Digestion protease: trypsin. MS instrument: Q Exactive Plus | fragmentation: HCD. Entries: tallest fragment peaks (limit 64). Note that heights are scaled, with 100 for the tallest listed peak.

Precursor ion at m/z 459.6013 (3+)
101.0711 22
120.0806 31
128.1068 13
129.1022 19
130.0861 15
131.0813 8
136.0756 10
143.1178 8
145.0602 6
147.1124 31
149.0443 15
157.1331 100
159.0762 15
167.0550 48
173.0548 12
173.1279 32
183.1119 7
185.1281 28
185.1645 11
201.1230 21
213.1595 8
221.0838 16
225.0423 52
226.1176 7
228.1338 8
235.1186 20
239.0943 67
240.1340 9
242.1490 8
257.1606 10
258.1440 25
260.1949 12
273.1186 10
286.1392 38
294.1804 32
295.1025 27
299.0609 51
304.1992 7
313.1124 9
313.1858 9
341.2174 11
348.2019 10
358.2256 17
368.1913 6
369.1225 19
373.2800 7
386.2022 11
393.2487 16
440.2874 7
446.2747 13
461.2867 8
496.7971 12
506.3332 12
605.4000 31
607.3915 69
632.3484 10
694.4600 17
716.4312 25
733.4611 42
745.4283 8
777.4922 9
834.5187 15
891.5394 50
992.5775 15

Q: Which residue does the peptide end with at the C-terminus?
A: Lysine, symbol K.

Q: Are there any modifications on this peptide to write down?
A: Nope.

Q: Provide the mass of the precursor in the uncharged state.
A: (m/z − 1.00728) × 3 = 1375.782 Da.

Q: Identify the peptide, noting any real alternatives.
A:
* DGIVTGGGLPHLLK (confidence 99%)

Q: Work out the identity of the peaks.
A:
| m/z | ion |
|---|---|
| 129.1022 | y(1)-H2O |
| 130.0861 | y(1)-NH3 |
| 145.0602 | a(2) |
| 147.1124 | y(1) |
| 173.0548 | b(2) |
| 228.1338 | internal-GGL |
| 258.1440 | a(3) |
| 260.1949 | y(2) |
| 273.1186 | internal-TGGG |
| 286.1392 | b(3) |
| 304.1992 | y(5)^2 |
| 348.2019 | internal-LPH |
| 373.2800 | y(3) |
| 446.2747 | y(9)^2 |
| 461.2867 | internal-LPHL |
| 496.7971 | y(10)^2 |
| 607.3915 | y(5) |
| 777.4922 | y(7) |
| 834.5187 | y(8) |
| 891.5394 | y(9) |
| 992.5775 | y(10) |